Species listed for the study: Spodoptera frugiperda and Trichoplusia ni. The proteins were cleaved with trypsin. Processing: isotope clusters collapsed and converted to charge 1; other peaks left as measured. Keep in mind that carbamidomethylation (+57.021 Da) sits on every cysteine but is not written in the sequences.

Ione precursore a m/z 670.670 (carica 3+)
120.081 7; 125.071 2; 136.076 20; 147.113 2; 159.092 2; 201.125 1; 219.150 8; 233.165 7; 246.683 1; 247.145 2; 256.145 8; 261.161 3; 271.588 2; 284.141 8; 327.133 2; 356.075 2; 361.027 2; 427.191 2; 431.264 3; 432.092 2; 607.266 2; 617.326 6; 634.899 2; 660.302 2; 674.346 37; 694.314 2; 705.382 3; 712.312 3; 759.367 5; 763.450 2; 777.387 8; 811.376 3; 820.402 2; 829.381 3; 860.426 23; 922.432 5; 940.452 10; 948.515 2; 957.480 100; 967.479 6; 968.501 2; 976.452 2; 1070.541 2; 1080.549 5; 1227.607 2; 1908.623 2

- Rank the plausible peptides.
  - FVSSEGLGYIPWGGEANVK [high]

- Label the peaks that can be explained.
  147.113  y1
431.264  y4
617.326  y6
674.346  y7
860.426  y8
957.480  y9
247.145  b2
607.266  b6
777.387  b8
940.452  b9
759.367  b8-H2O
922.432  b9-H2O
219.150  a2
256.145  internal-PW-CO
284.141  internal-PW
120.081  imm F
136.076  imm Y
159.092  imm W

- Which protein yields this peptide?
  Uncharacterized protein LOC113496988 (LOC113496988, A0A7E5VVB0, Trichoplusia ni), residues 196 to 214.

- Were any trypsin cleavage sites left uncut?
  The peptide contains none.

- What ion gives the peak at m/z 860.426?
  The signal at m/z 860.426 corresponds to y8, namely the last 8 residues (WGGEANVK), charge 1+.

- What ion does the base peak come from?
  m/z 957.480 corresponds to y9, i.e. the last 9 residues (PWGGEANVK), charge 1+.